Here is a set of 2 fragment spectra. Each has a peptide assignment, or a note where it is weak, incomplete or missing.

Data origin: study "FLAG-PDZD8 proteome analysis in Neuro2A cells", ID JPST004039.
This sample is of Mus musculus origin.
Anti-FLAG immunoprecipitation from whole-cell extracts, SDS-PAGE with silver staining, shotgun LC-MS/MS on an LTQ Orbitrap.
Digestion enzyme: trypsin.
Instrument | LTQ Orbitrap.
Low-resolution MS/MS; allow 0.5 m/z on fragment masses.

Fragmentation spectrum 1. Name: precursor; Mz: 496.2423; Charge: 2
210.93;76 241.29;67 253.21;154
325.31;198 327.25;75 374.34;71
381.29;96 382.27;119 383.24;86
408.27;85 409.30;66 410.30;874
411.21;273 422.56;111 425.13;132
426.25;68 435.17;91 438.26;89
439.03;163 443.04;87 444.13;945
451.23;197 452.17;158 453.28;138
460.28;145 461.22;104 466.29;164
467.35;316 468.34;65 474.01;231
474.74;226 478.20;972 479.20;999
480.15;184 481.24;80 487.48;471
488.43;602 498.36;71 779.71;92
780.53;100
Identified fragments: nothing assigned
Best candidate: no reliable match

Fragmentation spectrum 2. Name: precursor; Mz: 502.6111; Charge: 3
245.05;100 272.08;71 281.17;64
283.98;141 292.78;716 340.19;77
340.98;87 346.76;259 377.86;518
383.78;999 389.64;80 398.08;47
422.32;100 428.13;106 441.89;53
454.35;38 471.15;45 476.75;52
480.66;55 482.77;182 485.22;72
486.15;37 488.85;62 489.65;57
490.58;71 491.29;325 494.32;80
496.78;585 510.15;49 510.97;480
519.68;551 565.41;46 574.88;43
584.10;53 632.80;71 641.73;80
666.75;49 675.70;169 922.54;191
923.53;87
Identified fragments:
272.08 y2+
292.78 y4++
519.68 y8++
346.76 y8+++
340.19 b3+
922.54 b8+
428.13 y3+ or y10+++
496.78 parent-H2O+++
923.53 b8+ isotope
Best candidate: [Gln->pyro-Glu]-QLDEPKLDRRPR - likely